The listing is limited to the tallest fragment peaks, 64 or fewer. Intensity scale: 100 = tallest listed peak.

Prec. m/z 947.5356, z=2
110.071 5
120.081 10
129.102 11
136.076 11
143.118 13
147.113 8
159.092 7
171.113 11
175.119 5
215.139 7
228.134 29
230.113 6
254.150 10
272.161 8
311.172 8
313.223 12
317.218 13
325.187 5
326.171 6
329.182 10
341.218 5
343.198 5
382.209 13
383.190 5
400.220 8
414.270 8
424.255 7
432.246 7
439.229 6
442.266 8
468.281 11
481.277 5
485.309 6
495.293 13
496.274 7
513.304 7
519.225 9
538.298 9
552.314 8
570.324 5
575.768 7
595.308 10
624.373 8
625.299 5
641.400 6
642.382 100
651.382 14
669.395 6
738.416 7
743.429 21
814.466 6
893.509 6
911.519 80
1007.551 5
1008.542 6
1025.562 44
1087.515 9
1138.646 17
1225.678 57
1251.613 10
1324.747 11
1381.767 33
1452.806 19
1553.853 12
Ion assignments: y1+ 147.113; y3+ 317.218; y4+ 432.246; y6+ 642.382; y7+ 743.429; y8+ 814.466; y9+ 911.519; y10+ 1025.562; y11+ 1138.646; y12+ 1225.678; y13+ 1324.747; y14+ 1381.767; y15+ 1452.806; y16+ 1553.853; b2+ 171.113; b3+ 228.134; b4+ 341.218; b5+ 442.266; b6+ 513.304; b7+ 570.324; b8+ 669.395; y1-H2O+ 129.102; y6-H2O+ 624.373; y9-H2O+ 893.509; y10-H2O+ 1007.551; y10-NH3+ 1008.542; b5-H2O+ 424.255; b6-H2O+ 495.293; b7-H2O+ 552.314; b8-H2O+ 651.382; b9-H2O+ 738.416; a2+ 143.118; a4+ 313.223; a5+ 414.270; a6+ 485.309; a8+ 641.400; int LT 215.139; int TAG 230.113; int GLT-H2O 254.150; int GLT 272.161; int INP 325.187; int PLD 326.171; int TAGV 329.182; int GLTA 343.198; int PLDG 383.190; int PLDGI 496.274; int PATPLD 595.308
Sequence: GLGLTAGVSINPATPLDGIK
Confidence: 0.99
PTMs: none
Monoisotopic mass: 1893.0571 Da
Mass error: -0.3 ppm
Explained intensity: 84%
Bonds covered: 16 of 19
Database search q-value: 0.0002
Precursor neutral mass: 1893.057 Da
Residues whose order the peaks leave open: G1-L2, P15-L16, G18-I19

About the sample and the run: Proteolytic enzyme: trypsin. Peptides were fragmented with HCD and the spectra were recorded on Orbitrap Exploris 480.